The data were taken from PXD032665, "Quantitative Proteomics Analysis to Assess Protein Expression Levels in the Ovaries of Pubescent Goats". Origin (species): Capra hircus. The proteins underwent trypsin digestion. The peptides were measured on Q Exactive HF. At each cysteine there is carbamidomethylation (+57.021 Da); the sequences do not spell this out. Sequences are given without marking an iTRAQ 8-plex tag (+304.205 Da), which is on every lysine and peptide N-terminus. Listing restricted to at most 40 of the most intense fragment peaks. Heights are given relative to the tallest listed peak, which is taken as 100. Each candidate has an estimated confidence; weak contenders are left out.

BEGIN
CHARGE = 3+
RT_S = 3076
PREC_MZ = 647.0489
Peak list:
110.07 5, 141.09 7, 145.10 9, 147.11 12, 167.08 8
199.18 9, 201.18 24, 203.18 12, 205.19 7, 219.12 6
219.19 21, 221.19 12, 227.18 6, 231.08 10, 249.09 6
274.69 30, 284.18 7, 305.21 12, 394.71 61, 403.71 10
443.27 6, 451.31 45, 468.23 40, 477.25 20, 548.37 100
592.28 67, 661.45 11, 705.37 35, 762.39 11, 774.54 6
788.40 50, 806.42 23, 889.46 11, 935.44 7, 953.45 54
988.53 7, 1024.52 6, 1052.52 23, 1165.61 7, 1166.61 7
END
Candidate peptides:
* GDDITM[Oxidation]VLILPK 0.99
Molecular formula: C73[13C]14H151N19[15N]2O25S
Bonds covered: 10 of 11
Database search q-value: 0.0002
Precursor neutral mass: 1938.125 Da
Explained peaks:
199.18  internal-LI-CO
227.18  internal-LI
231.08  internal-TM[Oxidation]-H2O
249.09  internal-TM[Oxidation]
274.69  y2++
305.21  intact tag
451.31  y1
477.25  b2
548.37  y2
592.28  b3
661.45  y3
705.37  b4
774.54  y4
788.40  b5-H2O
806.42  b5
935.44  b6-H2O
953.45  b6
1024.52  a7
1052.52  b7
1165.61  b8
1166.61  b8 M+1